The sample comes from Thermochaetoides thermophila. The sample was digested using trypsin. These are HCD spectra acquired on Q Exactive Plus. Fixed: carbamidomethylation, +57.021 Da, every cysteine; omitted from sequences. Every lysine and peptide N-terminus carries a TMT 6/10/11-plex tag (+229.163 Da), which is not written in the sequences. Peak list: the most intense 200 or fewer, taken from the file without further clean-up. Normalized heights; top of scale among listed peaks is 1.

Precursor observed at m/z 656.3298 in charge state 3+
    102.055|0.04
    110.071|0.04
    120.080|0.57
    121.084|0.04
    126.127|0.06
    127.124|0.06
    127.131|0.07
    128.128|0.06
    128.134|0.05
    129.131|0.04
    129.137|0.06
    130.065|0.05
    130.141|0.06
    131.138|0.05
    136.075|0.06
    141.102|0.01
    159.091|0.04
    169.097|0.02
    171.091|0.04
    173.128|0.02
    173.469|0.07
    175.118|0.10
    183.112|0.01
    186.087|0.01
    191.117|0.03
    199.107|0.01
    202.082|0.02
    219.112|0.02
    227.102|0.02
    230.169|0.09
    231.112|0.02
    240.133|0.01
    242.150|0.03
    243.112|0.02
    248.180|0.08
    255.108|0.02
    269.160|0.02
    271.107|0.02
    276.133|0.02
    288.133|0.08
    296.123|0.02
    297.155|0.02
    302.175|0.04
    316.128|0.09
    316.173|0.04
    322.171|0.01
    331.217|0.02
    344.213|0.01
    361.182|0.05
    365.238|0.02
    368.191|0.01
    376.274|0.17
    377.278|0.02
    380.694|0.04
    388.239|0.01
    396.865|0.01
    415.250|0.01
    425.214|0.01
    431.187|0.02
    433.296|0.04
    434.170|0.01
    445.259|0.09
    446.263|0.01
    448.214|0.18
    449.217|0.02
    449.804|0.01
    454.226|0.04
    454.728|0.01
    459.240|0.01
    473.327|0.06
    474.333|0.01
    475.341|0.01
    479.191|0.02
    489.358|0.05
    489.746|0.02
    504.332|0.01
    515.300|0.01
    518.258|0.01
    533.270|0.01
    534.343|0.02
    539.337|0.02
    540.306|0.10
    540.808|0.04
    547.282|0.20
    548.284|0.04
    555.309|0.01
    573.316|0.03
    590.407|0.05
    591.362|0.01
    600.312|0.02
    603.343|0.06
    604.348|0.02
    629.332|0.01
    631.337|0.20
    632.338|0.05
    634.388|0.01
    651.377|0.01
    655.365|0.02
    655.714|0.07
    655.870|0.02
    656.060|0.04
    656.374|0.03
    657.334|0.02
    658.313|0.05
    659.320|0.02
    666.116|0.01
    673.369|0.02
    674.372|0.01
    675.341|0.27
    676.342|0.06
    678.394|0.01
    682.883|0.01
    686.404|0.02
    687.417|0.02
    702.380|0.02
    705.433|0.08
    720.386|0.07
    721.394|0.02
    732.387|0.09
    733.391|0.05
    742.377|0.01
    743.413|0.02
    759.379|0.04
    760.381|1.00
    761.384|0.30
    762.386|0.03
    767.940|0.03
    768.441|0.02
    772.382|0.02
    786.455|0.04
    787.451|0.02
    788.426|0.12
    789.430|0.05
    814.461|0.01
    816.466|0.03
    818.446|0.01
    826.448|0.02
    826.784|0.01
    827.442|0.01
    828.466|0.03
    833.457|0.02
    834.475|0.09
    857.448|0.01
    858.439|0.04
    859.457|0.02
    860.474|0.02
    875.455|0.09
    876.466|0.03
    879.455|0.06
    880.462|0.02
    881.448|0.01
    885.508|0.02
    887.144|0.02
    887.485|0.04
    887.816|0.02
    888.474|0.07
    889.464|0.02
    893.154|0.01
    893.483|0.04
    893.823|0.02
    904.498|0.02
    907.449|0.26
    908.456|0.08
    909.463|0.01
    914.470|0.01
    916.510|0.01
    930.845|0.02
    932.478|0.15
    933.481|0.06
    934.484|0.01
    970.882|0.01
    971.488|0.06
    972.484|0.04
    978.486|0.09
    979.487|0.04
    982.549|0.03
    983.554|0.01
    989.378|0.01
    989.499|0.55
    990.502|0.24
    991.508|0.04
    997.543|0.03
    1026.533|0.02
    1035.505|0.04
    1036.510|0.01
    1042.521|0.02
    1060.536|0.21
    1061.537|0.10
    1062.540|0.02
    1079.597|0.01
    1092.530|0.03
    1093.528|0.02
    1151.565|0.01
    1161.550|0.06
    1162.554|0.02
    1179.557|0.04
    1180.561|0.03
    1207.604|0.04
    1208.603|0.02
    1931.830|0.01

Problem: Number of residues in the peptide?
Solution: 17 residues.

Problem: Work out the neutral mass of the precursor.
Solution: It comes to 1965.968 Da, via (m/z − 1.00728) × 3.

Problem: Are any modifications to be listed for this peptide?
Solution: No reportable modification.

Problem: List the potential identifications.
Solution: TGGWEFAGGSLQVSGER (almost certain, 99%)

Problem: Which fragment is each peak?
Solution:
- immonium E, 102.055
- immonium F, 120.080
- immonium F isotope, 121.084
- reporter ion, 126.127
- reporter ion, 127.124
- reporter ion, 127.131
- reporter ion, 128.128
- reporter ion, 128.134
- reporter ion, 129.131
- reporter ion, 129.137
- reporter ion, 130.141
- reporter ion, 131.138
- immonium W, 159.091
- y1, 175.118
- int. AGG, 186.087
- int. FA-CO, 191.117
- int. GGS, 202.082
- int. FA, 219.112
- whole tag, 230.169
- int. LQ, 242.150
- int. FAG, 276.133
- int. WE-CO, 288.133
- int. WE, 316.128
- b1, 331.217
- y3, 361.182
- b2, 388.239
- y4-NH3, 431.187
- b3, 445.259
- b3 isotope, 446.263
- y4, 448.214
- y4 isotope, 449.217
- y5, 547.282
- y5 isotope, 548.284
- a4, 603.343
- a4 isotope, 604.348
- b4, 631.337
- b4 isotope, 632.338
- y6-NH3, 658.313
- y6-NH3 isotope, 659.320
- y6, 675.341
- y6 isotope, 676.342
- a5, 732.387
- a5 isotope, 733.391
- b5-H2O, 742.377
- b5, 760.381
- b5 isotope, 761.384
- b5 2nd isotope, 762.386
- y7, 788.426
- y7 isotope, 789.430
- y8-H2O, 857.448
- y8, 875.455
- y8 isotope, 876.466
- a6, 879.455
- a6 isotope, 880.462
- b6, 907.449
- b6 isotope, 908.456
- b6 2nd isotope, 909.463
- y9-H2O, 914.470
- y9, 932.478
- y9 isotope, 933.481
- y9 2nd isotope, 934.484
- y10-H2O, 971.488
- y10-H2O isotope, 972.484
- b7, 978.486
- b7 isotope, 979.487
- y10, 989.499
- y10 isotope, 990.502
- y10 2nd isotope, 991.508
- b8, 1035.505
- b8 isotope, 1036.510
- y11-H2O, 1042.521
- y11, 1060.536
- y11 isotope, 1061.537
- y11 2nd isotope, 1062.540
- b9, 1092.530
- b9 isotope, 1093.528
- a10, 1151.565
- b10-H2O, 1161.550
- b10-H2O isotope, 1162.554
- b10, 1179.557
- b10 isotope, 1180.561
- y12, 1207.604
- y12 isotope, 1208.603

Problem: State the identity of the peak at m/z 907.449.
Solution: The peak at m/z 907.449 is b6: the first 6 residues (TGGWEF), charge 1+.

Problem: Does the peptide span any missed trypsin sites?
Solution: No missed sites.

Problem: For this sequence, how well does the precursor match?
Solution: Theory gives m/z 656.3322; the error is then -3.6 ppm.

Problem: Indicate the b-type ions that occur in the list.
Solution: b1, b2, b3, b4, b5, b6, b7, b8, b9 and b10.